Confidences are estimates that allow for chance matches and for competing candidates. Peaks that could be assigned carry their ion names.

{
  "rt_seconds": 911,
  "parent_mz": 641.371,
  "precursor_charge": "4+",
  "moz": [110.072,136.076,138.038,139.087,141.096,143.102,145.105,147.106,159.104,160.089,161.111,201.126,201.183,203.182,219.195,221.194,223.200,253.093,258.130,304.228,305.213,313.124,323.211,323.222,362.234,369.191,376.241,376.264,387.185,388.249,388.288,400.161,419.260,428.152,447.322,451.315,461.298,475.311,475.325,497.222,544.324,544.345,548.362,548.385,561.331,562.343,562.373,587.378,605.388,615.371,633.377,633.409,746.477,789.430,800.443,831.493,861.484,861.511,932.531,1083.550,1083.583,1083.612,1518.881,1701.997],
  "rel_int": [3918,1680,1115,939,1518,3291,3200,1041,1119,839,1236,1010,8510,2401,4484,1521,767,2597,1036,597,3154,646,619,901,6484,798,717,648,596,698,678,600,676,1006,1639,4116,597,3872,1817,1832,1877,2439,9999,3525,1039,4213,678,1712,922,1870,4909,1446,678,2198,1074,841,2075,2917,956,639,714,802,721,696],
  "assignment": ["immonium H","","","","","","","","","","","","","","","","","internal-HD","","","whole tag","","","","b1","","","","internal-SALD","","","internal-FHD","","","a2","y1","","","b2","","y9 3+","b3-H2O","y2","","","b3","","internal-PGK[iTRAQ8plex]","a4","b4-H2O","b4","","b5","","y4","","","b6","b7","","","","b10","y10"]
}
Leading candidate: [iTRAQ8plex]-GISALDAPGK[iTRAQ8plex]PFHDPK[iTRAQ8plex]
Certainty: confident
Also possible: -
PTMs: an iTRAQ 8-plex tag on the N-terminus, an iTRAQ 8-plex tag on K10 and an iTRAQ 8-plex tag on K16
Molecular formula: C96[13C]21H188N29[15N]3O31
Theoretical neutral mass: 2561.4734 Da
Explained intensity: 48%
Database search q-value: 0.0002
Source protein: Uncharacterized protein (Ahy_A01g004804, A0A445EXA4)
Location: 459-474
Order not shown by the fragments: P8-K10, P11-F12, H13-D14

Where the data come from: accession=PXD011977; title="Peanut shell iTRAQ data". Species sampled: Arachis hypogaea. Recorded for this sample: run type: fraction series; material: shell; extract: high-pH reversed-phase peptide fraction; itraq channels: mixed treatment conditions. The peptides result from digestion with trypsin. The experiment used TripleTOF 5600 as its mass spectrometer.